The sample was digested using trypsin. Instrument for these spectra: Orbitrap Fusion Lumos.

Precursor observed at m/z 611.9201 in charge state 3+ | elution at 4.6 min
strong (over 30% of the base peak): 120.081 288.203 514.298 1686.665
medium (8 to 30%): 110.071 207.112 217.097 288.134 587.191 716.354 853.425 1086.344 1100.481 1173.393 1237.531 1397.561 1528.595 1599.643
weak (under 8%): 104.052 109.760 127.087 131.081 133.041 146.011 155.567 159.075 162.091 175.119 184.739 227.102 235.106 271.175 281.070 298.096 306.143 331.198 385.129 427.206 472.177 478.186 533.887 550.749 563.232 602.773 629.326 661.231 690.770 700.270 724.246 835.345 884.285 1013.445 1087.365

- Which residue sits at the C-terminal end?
  The residue is arginine (R).

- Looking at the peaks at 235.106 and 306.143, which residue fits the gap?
  Spacing 71.037 -> alanine (A), residue mass 71.037.

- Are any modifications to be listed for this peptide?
  Yes, specifically carbamidomethylation on C5 and carbamidomethylation on C8.

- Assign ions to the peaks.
  imm M = 104.05, imm H = 110.07, imm F = 120.08, internal-SA-CO = 131.08, imm C(cam) = 133.04, internal-SA = 159.08, y1 = 175.12, a2 = 207.11, b2-H2O = 217.10, internal-PE = 227.10, b2 = 235.11, y2-NH3 = 271.18, b3-H2O = 288.13, y2 = 288.20, internal-C(+57.02)H = 298.10, b3 = 306.14, internal-C(+57.02)HS = 385.13, y7²⁺ = 427.21, y4 = 514.30, y13³⁺ = 533.89, y9²⁺ = 550.75, y5 = 629.33, y11-NH3²⁺ = 690.77, y6 = 716.35, y7 = 853.43, y8 = 1013.45, y9 = 1100.48, y10 = 1237.53, y11 = 1397.56, y12 = 1528.60, y13 = 1599.64, y14 = 1686.67

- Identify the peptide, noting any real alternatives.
  * FSAMC(+57.02)HSC(+57.02)HSDPEIR [99%]